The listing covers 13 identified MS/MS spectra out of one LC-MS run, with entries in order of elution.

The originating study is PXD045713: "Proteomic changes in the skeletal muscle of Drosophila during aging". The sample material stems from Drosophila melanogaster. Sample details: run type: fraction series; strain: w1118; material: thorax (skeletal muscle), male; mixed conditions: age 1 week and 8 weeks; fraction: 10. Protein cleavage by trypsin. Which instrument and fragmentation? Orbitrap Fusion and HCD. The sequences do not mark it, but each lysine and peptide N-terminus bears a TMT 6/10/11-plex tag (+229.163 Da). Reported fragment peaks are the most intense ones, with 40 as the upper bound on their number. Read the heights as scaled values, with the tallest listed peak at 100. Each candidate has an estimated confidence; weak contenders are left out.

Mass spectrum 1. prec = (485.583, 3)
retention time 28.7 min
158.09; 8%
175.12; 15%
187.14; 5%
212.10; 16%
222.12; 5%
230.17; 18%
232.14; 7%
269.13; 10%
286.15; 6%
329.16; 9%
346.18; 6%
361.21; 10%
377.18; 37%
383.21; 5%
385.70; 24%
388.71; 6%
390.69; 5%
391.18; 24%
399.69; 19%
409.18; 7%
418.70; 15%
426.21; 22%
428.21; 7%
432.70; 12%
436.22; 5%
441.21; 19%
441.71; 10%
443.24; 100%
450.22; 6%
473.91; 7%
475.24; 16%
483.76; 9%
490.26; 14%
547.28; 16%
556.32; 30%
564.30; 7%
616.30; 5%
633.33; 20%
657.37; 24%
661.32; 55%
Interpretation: MEGNHTLPNGR (0.99)
Chemical formula: C57[13C]4H100N19[15N]O19S | Bonds covered: 10 of 10
Peak labels: 158.09 = y1-NH3; 175.12 = y1; 212.10 = int(PN); 222.12 = y4^2; 230.17 = cleaved tag; 232.14 = y2; 269.13 = int(PNG); 329.16 = y3-NH3; 346.18 = y3; 361.21 = b1; 388.71 = y7-H2O^2; 390.69 = b5-H2O^2; 391.18 = b5-NH3^2; 399.69 = b5^2; 426.21 = y4-NH3; 441.21 = b6-H2O^2; 441.71 = b6-NH3^2; 443.24 = y4; 450.22 = b6^2; 490.26 = b2; 547.28 = b3; 556.32 = y5; 633.33 = a4; 657.37 = y6; 661.32 = b4

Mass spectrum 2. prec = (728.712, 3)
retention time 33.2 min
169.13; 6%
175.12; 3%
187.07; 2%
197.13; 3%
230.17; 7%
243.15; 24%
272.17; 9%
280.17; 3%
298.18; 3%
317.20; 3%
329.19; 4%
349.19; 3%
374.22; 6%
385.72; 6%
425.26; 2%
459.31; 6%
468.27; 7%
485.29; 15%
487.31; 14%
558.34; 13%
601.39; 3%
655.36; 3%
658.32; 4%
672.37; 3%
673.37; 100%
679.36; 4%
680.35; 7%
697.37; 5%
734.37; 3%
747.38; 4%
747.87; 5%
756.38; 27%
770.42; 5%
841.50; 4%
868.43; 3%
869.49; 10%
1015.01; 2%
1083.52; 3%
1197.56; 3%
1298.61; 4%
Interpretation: SGIADPVTNGGTSTPDGRPR (0.99)
Chemical formula: C87[13C]4H151N28[15N]O33 | Bonds covered: 11 of 19
Peak labels: 169.13 = int(PV-CO); 175.12 = y1; 187.07 = int(AD); 197.13 = int(PV); 230.17 = cleaved tag; 243.15 = y4^2; 272.17 = y2; 280.17 = int(PVT-H2O); 298.18 = int(PVT); 317.20 = b1; 349.19 = y6^2; 374.22 = b2; 459.31 = a3; 468.27 = y4-NH3; 485.29 = y4; 487.31 = b3; 558.34 = b4; 655.36 = b5-H2O; 658.32 = y13^2; 673.37 = b5; 679.36 = y6-H2O; 680.35 = y6-NH3; 697.37 = y6; 747.38 = y15-H2O^2; 747.87 = y15-NH3^2; 756.38 = y15^2; 770.42 = b6; 841.50 = a7; 868.43 = y8-NH3; 869.49 = b7; 1083.52 = y11-NH3; 1197.56 = y12-NH3; 1298.61 = y13-NH3

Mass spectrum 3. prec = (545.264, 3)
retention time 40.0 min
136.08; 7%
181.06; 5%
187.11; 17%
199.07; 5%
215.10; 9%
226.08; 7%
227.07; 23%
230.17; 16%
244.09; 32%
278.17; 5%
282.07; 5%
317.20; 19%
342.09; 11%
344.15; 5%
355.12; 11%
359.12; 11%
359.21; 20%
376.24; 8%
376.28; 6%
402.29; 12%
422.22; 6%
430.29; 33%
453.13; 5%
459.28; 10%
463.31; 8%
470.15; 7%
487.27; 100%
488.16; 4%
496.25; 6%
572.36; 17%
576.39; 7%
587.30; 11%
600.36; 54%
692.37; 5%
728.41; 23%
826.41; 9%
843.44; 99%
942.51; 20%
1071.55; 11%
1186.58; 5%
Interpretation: EQIQDVEDQDVS (0.99)
Chemical formula: C64[13C]4H109N16[15N]O29 | Bonds covered: 8 of 11
Peak labels: 187.11 = y2-H2O; 215.10 = int(DV); 230.17 = cleaved tag; 244.09 = int(QD); 344.15 = int(DVE); 359.12 = int(DQD); 359.21 = b1; 459.28 = a2; 487.27 = b2; 488.16 = int(EDQD); 572.36 = a3; 600.36 = b3; 728.41 = b4; 826.41 = b5-NH3; 843.44 = b5; 942.51 = b6; 1071.55 = b7; 1186.58 = b8

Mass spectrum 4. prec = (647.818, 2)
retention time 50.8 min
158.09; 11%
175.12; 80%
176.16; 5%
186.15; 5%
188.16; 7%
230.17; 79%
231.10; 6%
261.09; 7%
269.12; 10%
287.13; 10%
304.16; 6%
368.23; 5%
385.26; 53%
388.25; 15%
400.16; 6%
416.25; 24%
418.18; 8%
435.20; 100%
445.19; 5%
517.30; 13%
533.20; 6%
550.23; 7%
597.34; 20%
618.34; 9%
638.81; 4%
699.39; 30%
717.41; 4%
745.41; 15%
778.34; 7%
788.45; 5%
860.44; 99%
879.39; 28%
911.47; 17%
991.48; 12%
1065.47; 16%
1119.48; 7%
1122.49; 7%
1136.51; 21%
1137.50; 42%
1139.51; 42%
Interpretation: WTEVDMER (0.99)
Chemical formula: C53[13C]4H88N13[15N]O18S | Bonds covered: 6 of 7
Peak labels: 158.09 = y1-NH3; 175.12 = y1; 230.17 = cleaved tag; 231.10 = int(TE); 261.09 = int(ME); 287.13 = y2-NH3; 304.16 = y2; 388.25 = a1; 416.25 = b1; 418.18 = y3-NH3; 435.20 = y3; 445.19 = int(TEVD); 517.30 = b2; 533.20 = y4-NH3; 550.23 = y4; 618.34 = a3; 638.81 = precursor-H2O^2; 717.41 = a4; 745.41 = b4; 778.34 = y6; 860.44 = b5; 879.39 = y7; 991.48 = b6

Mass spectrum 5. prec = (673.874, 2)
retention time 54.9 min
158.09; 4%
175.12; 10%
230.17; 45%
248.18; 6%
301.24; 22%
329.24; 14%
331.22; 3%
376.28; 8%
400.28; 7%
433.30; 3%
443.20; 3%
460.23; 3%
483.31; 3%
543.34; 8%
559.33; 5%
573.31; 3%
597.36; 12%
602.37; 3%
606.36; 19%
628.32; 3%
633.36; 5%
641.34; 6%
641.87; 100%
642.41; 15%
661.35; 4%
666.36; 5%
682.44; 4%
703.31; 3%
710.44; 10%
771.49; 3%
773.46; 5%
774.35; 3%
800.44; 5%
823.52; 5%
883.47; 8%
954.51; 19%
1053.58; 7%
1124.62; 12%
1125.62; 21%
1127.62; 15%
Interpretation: VAM(ox)NILNNGR (0.99)
Chemical formula: C53[13C]4H100N17[15N]O17S | Bonds covered: 7 of 9
Peak labels: 158.09 = y1-NH3; 175.12 = y1; 230.17 = cleaved tag; 301.24 = a1; 329.24 = b1; 400.28 = b2; 443.20 = y4-NH3; 460.23 = y4; 483.31 = b3-CH4SO; 573.31 = y5; 597.36 = b4-CH4SO; 633.36 = a4; 641.87 = precursor-CH4SO^2; 661.35 = b4; 710.44 = b5-CH4SO; 800.44 = y7; 823.52 = b6-CH4SO; 883.47 = y8-CH4SO; 954.51 = y9-CH4SO

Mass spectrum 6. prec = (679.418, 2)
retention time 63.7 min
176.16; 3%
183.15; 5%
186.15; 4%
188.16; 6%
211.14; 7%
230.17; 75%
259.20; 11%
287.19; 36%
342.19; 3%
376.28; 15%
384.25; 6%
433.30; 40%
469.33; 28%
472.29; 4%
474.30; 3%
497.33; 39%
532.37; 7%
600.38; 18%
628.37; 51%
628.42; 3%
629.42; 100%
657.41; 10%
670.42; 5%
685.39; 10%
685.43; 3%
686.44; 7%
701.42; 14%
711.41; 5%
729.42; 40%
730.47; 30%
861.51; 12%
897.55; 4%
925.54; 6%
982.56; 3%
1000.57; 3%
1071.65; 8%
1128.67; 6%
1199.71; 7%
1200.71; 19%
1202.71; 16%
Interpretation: GPLMTPVGK (0.99)
Chemical formula: C56[13C]8H110N12[15N]2O15S | Bonds covered: 8 of 8
Peak labels: 183.15 = int(PL-CO); 211.14 = int(PL); 230.17 = cleaved tag; 259.20 = a1; 287.19 = b1; 342.19 = int(PLM); 376.28 = y1; 384.25 = b2; 433.30 = y2; 469.33 = a3; 497.33 = b3; 532.37 = y3; 600.38 = a4; 628.37 = b4; 629.42 = y4; 670.42 = precursor-H2O^2; 701.42 = a5; 711.41 = b5-H2O; 729.42 = b5; 730.47 = y5; 861.51 = y6; 897.55 = a7; 925.54 = b7; 982.56 = b8; 1071.65 = y8

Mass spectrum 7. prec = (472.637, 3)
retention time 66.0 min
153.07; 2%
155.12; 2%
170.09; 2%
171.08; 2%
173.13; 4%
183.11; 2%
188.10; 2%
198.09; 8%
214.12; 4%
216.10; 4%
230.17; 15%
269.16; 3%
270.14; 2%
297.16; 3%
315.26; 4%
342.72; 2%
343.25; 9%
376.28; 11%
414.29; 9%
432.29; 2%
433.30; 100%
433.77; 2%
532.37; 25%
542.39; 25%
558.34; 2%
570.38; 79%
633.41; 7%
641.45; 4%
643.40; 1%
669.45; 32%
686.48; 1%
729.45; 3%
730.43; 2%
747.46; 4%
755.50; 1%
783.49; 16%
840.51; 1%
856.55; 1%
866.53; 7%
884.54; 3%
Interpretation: LAGVVNTVGK (0.99)
Chemical formula: C58[13C]8H116N14[15N]2O17 | Bonds covered: 8 of 9
Peak labels: 188.10 = int(NT-CO); 198.09 = int(NT-H2O); 214.12 = int(VN); 216.10 = int(NT); 230.17 = cleaved tag; 315.26 = a1; 343.25 = b1; 376.28 = y1; 414.29 = b2; 433.30 = y2; 532.37 = y3; 542.39 = a4; 570.38 = b4; 633.41 = y4; 641.45 = a5; 669.45 = b5; 729.45 = y5-H2O; 730.43 = y5-NH3; 747.46 = y5; 755.50 = a6; 783.49 = b6; 856.55 = a7; 866.53 = b7-H2O; 884.54 = b7

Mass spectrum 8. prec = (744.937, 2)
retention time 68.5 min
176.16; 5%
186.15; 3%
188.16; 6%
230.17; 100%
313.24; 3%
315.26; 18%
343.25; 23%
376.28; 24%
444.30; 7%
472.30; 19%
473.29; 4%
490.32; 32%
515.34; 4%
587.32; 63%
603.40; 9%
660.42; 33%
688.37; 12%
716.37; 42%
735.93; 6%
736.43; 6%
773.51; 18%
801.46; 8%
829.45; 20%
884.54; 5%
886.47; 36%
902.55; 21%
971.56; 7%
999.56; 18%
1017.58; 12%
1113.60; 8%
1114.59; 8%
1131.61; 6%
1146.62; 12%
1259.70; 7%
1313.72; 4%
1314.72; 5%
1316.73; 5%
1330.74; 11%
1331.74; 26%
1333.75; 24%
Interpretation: LEDELGINK (0.99)
Chemical formula: C60[13C]8H115N13[15N]2O21 | Bonds covered: 8 of 8
Peak labels: 230.17 = cleaved tag; 315.26 = a1; 343.25 = b1; 376.28 = y1; 444.30 = a2; 472.30 = b2; 473.29 = y2-NH3; 490.32 = y2; 587.32 = b3; 603.40 = y3; 660.42 = y4; 688.37 = a4; 716.37 = b4; 735.93 = precursor-H2O^2; 736.43 = precursor-NH3^2; 773.51 = y5; 801.46 = a5; 829.45 = b5; 884.54 = y6-H2O; 886.47 = b6; 902.55 = y6; 971.56 = a7; 999.56 = b7; 1017.58 = y7; 1113.60 = b8; 1146.62 = y8

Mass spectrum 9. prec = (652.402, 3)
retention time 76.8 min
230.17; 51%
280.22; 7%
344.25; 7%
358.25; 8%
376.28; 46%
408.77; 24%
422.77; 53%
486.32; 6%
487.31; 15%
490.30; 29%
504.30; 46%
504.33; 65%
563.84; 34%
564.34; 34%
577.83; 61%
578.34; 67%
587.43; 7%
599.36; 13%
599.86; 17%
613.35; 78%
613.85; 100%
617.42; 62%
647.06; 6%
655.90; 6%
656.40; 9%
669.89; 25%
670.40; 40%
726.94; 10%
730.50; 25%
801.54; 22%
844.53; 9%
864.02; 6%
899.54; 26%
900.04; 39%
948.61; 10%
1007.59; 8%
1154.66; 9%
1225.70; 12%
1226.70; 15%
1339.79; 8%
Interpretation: KQEYFAIIQK (0.99)
Chemical formula: C84[13C]12H154N17[15N]3O22 | Bonds covered: 9 of 9
Peak labels: 230.17 = cleaved tag; 358.25 = b2^2; 376.28 = y1; 422.77 = b3^2; 486.32 = y2-H2O; 487.31 = y2-NH3; 504.30 = b4^2; 504.33 = y2; 577.83 = b5^2; 578.34 = b5^2 isotope; 587.43 = b1; 613.35 = b6^2; 613.85 = b6^2 isotope; 617.42 = y3; 669.89 = b7^2; 670.40 = b7^2 isotope; 730.50 = y4; 801.54 = y5; 844.53 = b3; 948.61 = y6; 1007.59 = b4; 1154.66 = b5; 1225.70 = b6; 1226.70 = b6 isotope

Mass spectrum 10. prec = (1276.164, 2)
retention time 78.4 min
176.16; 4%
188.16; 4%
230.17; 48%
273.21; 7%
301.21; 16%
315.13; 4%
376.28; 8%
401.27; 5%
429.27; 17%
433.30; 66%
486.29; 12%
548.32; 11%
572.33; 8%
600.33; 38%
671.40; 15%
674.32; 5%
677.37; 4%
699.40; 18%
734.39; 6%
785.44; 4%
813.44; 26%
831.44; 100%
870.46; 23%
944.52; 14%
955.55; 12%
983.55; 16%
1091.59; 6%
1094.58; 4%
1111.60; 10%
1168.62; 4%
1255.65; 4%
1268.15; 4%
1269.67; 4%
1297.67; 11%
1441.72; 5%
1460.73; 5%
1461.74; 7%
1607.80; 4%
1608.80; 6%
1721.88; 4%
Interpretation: AQGNVNGIQGEYFLPGEDGK (0.99)
Chemical formula: C107[13C]8H177N27[15N]2O36 | Bonds covered: 19 of 19
Peak labels: 230.17 = cleaved tag; 273.21 = a1; 301.21 = b1; 315.13 = int(QGE); 376.28 = y1; 401.27 = a2; 429.27 = b2; 433.30 = y2; 486.29 = b3; 548.32 = y3; 572.33 = a4; 600.33 = b4; 671.40 = a5; 677.37 = y4; 699.40 = b5; 734.39 = y5; 785.44 = a6; 813.44 = b6; 831.44 = y6; 870.46 = b7; 944.52 = y7; 955.55 = a8; 983.55 = b8; 1091.59 = y8; 1094.58 = b9-NH3; 1111.60 = b9; 1168.62 = b10; 1269.67 = a11; 1297.67 = b11; 1460.73 = b12; 1461.74 = b12 isotope; 1607.80 = b13; 1608.80 = b13 isotope

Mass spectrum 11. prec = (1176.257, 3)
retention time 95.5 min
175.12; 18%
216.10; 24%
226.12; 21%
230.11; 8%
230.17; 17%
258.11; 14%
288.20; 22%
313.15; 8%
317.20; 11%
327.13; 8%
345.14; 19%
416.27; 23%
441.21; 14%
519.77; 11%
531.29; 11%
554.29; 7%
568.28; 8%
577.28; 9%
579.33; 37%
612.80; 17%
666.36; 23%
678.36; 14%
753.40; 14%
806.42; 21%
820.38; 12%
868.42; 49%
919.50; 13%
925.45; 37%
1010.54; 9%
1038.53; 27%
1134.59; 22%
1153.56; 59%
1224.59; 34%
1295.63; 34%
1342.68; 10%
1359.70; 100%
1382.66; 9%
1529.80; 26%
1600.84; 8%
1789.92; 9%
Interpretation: SVYSSDGLDAASQEVSTAGLPQSQIQFNEIR (0.99)
Chemical formula: C148[13C]4H241N40[15N]O55 | Bonds covered: 22 of 30
Peak labels: 175.12 = y1; 216.10 = int(SQ); 226.12 = int(PQ); 230.11 = int(AAS); 230.17 = cleaved tag; 258.11 = int(QE); 288.20 = y2; 313.15 = int(PQS); 317.20 = b1; 327.13 = int(SQE-H2O); 345.14 = int(SQE); 416.27 = b2; 441.21 = int(PQSQ); 531.29 = y4; 554.29 = int(PQSQI); 579.33 = b3; 666.36 = b4; 678.36 = y5; 753.40 = b5; 806.42 = y6; 868.42 = b6; 919.50 = y7; 925.45 = b7; 1010.54 = a8; 1038.53 = b8; 1134.59 = y9; 1153.56 = b9; 1224.59 = b10; 1295.63 = b11; 1342.68 = y11-NH3; 1359.70 = y11; 1382.66 = b12; 1529.80 = y13; 1600.84 = y14

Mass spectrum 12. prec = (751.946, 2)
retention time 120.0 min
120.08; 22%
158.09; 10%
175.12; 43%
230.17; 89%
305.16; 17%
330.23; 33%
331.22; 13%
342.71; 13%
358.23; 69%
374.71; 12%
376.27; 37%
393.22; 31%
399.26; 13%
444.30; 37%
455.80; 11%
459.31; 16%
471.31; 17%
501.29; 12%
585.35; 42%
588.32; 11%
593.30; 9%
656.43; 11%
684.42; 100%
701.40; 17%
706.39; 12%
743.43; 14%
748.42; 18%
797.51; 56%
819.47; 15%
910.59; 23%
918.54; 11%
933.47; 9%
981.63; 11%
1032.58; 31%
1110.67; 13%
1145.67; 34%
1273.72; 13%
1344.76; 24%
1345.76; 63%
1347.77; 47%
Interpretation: QINVLLAEAFR (0.99)
Chemical formula: C66[13C]4H116N17[15N]O18 | Bonds covered: 9 of 10
Peak labels: 120.08 = imm. F; 158.09 = y1-NH3; 175.12 = y1; 230.17 = cleaved tag; 305.16 = y2-NH3; 330.23 = a1; 358.23 = b1; 393.22 = y3; 471.31 = b2; 585.35 = b3; 593.30 = y5; 656.43 = a4; 684.42 = b4; 706.39 = y6; 743.43 = precursor-NH3^2; 797.51 = b5; 819.47 = y7; 910.59 = b6; 918.54 = y8; 981.63 = b7; 1032.58 = y9; 1110.67 = b8; 1145.67 = y10

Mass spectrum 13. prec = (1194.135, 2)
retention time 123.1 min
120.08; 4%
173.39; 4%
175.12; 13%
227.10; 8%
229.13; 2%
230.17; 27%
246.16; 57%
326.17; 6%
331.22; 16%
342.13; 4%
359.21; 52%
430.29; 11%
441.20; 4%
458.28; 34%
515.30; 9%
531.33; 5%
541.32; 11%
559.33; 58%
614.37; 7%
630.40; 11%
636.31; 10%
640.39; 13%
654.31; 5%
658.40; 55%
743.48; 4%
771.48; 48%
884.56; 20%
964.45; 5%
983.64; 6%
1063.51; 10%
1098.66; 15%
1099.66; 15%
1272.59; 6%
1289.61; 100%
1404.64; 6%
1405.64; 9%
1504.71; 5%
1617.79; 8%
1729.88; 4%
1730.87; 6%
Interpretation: EVTVLLVDPEVAQEFQDAR (0.99)
Chemical formula: C103[13C]4H172N25[15N]O35 | Bonds covered: 13 of 18
Peak labels: 120.08 = imm. F; 175.12 = y1; 227.10 = int(PE); 229.13 = y2-NH3; 230.17 = cleaved tag; 246.16 = y2; 326.17 = int(PEV); 331.22 = a1; 342.13 = int(DPE); 359.21 = b1; 430.29 = a2; 441.20 = int(VDPE); 458.28 = b2; 531.33 = a3; 541.32 = b3-H2O; 559.33 = b3; 630.40 = a4; 636.31 = y5; 640.39 = b4-H2O; 654.31 = int(PEVAQE); 658.40 = b4; 743.48 = a5; 771.48 = b5; 884.56 = b6; 964.45 = y8; 983.64 = b7; 1063.51 = y9; 1098.66 = b8; 1099.66 = b8 isotope; 1272.59 = y11-NH3; 1289.61 = y11; 1404.64 = y12; 1405.64 = y12 isotope; 1729.88 = y15; 1730.87 = y15 isotope